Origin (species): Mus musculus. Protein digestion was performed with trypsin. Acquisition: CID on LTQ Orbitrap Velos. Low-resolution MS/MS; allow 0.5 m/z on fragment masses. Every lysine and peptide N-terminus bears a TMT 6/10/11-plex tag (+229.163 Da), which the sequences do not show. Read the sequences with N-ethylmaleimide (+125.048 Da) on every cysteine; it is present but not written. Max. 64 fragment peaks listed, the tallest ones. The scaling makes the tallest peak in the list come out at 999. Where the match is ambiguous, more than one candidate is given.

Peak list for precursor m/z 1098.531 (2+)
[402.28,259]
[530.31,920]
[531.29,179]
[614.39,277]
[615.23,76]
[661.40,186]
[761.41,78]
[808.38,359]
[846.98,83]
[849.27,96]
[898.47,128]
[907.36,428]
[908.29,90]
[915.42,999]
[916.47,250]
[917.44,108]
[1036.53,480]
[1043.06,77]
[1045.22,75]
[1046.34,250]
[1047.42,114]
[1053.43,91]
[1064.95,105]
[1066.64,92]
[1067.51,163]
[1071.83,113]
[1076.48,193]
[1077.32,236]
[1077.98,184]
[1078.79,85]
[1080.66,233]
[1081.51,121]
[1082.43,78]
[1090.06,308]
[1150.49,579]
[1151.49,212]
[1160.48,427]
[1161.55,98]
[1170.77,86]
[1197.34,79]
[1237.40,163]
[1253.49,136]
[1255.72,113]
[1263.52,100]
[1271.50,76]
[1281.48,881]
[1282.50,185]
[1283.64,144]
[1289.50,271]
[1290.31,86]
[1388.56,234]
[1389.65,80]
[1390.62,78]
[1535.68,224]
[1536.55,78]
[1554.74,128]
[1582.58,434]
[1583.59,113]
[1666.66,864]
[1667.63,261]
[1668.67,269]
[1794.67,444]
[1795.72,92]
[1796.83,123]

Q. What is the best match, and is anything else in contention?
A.
* GGADMFVENMPGFPDNIR (99%)

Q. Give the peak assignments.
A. {"402.28": "y3", "530.31": "b4", "531.29": "b4 isotope", "614.39": "y5", "615.23": "y5 isotope", "661.40": "b5", "761.41": "y6", "808.38": "b6", "898.47": "y8-NH3", "907.36": "b7", "908.29": "b7 isotope", "915.42": "y8", "916.47": "y8 isotope", "1036.53": "b8", "1046.34": "y9", "1047.42": "y9 isotope", "1150.49": "b9", "1151.49": "b9 isotope", "1160.48": "y10", "1161.55": "y10 isotope", "1253.49": "a10", "1263.52": "b10-H2O", "1271.50": "y11-H2O", "1281.48": "b10", "1282.50": "b10 isotope", "1289.50": "y11", "1290.31": "y11 isotope", "1388.56": "y12", "1389.65": "y12 isotope", "1535.68": "y13", "1536.55": "y13 isotope", "1582.58": "b13", "1583.59": "b13 isotope", "1666.66": "y14", "1667.63": "y14 isotope", "1794.67": "b15", "1795.72": "b15 isotope"}

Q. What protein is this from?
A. Adipocyte plasma membrane-associated protein (Apmap, Q9D7N9), residues 291 to 308.

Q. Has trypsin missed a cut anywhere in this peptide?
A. No, none.

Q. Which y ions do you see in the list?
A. y3, y5, y6, y8, y9, y10, y11, y12, y13 and y14.

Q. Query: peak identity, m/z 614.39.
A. The peak at m/z 614.39 is assigned to y5, which represents the last 5 residues (PDNIR), charge 1+.